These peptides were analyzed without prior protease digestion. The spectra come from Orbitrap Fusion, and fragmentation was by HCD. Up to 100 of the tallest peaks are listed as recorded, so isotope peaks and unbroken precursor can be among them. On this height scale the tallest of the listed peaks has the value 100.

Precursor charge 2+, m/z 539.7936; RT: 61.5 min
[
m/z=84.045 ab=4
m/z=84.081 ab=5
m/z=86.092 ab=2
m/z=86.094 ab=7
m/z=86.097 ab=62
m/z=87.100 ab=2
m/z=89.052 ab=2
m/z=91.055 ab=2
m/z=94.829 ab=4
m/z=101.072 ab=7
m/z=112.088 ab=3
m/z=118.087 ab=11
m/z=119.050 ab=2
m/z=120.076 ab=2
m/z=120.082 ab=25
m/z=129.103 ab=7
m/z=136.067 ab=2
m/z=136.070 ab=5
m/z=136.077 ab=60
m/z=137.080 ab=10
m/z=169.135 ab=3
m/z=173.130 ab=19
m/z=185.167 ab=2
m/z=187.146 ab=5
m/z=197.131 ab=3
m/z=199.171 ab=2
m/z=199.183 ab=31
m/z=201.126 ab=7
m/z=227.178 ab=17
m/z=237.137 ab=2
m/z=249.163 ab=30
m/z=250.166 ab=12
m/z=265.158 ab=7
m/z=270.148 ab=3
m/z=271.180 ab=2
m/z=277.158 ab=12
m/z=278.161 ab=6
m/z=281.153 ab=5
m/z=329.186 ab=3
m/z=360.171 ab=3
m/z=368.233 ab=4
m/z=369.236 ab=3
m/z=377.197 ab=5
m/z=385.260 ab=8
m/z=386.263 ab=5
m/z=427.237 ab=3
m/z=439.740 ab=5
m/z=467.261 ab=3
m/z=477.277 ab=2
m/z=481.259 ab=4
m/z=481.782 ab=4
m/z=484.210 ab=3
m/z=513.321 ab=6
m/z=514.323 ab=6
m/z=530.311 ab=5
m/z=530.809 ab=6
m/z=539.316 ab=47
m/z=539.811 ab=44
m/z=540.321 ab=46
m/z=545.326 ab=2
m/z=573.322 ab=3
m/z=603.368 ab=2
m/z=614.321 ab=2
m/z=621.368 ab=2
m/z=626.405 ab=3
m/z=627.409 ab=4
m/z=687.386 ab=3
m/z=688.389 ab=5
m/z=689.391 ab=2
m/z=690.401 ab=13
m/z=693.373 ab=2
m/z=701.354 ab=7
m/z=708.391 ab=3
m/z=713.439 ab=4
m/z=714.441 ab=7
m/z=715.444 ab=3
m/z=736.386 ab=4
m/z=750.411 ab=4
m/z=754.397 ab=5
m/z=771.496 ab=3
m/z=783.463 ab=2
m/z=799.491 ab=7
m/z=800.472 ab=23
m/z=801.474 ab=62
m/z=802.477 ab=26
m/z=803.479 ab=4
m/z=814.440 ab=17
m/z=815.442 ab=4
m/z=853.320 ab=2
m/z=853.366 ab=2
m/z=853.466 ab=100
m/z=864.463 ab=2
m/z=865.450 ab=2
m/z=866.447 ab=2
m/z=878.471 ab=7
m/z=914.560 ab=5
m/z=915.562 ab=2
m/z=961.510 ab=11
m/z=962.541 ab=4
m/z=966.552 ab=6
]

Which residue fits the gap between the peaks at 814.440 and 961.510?
The peaks are 147.070 apart, matching phenylalanine (F) with residue mass 147.068.

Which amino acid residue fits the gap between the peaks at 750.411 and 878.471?
They sit 128.060 apart, and that matches glutamine (Q) (residue mass 128.059).

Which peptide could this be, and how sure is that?
* SLQEKDIFV, very high

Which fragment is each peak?
- 84.045: imm. E-H2O
- 84.081: imm. K-NH3
- 86.097: imm. L/I
- 87.100: imm. L/I M+1
- 101.072: imm. Q
- 118.087: y_1+
- 120.082: imm. F
- 173.130: a_2+
- 201.126: b_2+
- 265.158: y_2+
- 329.186: b_3+
- 439.740: y_7++
- 481.259: b_8++
- 621.368: y_5+
- 701.354: b_6+
- 750.411: y_6+
- 814.440: b_7+
- 815.442: b_7+ M+1
- 878.471: y_7+
- 961.510: b_8+
Probable second peptide in the scan: LIYGRPVYV/2 at m/z 540.32, with b_2+ 227.178, y_2+ 281.153, y_4+ 477.277, b_5+ 603.368, y_6+ 690.401, b_7+ 799.491, y_7+ 853.466, y_8+ 966.552